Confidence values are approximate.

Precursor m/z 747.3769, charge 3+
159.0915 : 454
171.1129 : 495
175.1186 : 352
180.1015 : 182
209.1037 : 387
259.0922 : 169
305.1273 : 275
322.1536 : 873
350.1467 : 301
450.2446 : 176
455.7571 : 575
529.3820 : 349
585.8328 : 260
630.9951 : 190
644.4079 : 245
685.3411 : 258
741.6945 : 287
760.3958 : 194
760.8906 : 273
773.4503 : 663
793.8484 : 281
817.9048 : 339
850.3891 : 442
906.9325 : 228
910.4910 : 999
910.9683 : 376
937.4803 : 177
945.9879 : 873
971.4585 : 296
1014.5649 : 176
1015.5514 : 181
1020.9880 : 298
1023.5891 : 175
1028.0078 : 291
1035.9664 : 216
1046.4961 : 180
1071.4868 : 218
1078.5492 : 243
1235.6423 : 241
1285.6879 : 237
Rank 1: WYAGKDYADFLHEDLKIR (prob. 99%)
Elemental formula: C105H150N26O29; Matched intensity: 51%; Backbone bonds with an ion: 11 of 17
Peak labels:
159.0915: imm(W)
175.1186: y1
322.1536: a2
350.1467: b2
455.7571: y7^2
529.3820: y4
585.8328: y9^2
630.9951: y16^3
644.4079: y5
741.6945: precursor-17^3
760.3958: y12^2
760.8906: y12^2 isotope
773.4503: y6
817.9048: y13^2
937.4803: y16-17^2
945.9879: y16^2
1023.5891: y8
1285.6879: y10

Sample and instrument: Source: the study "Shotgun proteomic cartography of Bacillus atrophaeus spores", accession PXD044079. Sample from Bacillus atrophaeus ATCC 9372. The sample: strain: ATCC 9372; material: spores; extract: SDS-PAGE single band, trypsin digest. Proteolysis: trypsin. Instrument = Q Exactive HF.